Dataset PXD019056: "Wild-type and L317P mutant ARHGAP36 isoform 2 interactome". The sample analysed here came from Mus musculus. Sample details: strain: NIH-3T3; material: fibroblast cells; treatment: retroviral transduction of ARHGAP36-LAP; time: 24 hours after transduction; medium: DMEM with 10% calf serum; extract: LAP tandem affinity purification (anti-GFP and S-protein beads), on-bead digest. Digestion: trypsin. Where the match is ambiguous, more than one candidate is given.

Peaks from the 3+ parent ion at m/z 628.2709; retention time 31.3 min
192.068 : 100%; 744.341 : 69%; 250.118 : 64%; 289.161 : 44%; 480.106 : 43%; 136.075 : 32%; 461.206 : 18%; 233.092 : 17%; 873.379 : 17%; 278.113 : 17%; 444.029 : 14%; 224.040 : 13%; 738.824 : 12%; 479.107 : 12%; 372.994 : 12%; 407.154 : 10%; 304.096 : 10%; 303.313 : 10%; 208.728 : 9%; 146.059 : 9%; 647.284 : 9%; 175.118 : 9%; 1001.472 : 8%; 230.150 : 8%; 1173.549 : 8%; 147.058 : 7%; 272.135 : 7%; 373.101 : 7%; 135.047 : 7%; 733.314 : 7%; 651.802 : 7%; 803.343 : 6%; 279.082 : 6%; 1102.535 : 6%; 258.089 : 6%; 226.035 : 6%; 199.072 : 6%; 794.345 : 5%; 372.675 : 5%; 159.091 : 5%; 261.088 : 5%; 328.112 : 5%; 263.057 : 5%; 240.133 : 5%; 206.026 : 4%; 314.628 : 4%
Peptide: NYEC[Propionamide]EATKEPWGDNR [confident]
Mods: propionamide on C4 | Error: -2.3 ppm | Explained intensity: 55% | Source protein: Probable G-protein coupled receptor 149 (Gpr149, Q3UVY1) | Protein's organism: Mus musculus
Interpreted peaks:
y1	175.118
y2	289.161
y4	461.206
y5	647.284
y6	744.341
y6^2	372.675
y7	873.379
y8	1001.472
y9	1102.535
y10	1173.549
y11^2	651.802
y12^2	738.824
y13^2	803.343
b2	278.113
b3	407.154
y2-NH3	272.135
y13-H2O^2	794.345
b2-NH3	261.088
a2	250.118
internal TK	230.150
internal EC[Propionamide]	304.096
immonium Y	136.075
immonium W	159.091